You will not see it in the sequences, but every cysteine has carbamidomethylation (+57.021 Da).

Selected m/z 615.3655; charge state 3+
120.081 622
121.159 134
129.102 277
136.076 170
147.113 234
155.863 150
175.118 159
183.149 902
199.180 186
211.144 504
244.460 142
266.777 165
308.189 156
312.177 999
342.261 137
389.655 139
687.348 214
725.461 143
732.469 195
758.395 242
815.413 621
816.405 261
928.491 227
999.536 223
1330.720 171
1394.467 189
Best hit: LPPLPLTLALGAFLN(deam)HR
Confidence: secure, 98%
Mods: deamidation on N15 | Error: +1.5 ppm | Bond coverage: 9 of 16 | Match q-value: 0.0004 | Protein: Mitochondrial import receptor subunit TOM40 homolog (TOMM40, O96008) | Location: 332-348 | Organism: Homo sapiens | Stretches of unproven order: L1-P2, P3-T7, F13-N15
Peaks accounted for: 120.08 [imm F]; 175.12 [y1]; 183.15 [a2]; 211.14 [b2]; 312.18 [y2]; 687.35 [y5]; 732.47 [b7]; 758.40 [y6]; 815.41 [y7]; 928.49 [y8]; 999.54 [y9]

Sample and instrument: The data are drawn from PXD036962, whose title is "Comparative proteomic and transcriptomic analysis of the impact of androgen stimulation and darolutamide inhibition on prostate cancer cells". The sample was prepared from Homo sapiens. The sample: strain: VCaP; material: prostate cancer cell line. Protein digestion was performed with trypsin. These are HCD spectra acquired on Q Exactive Plus.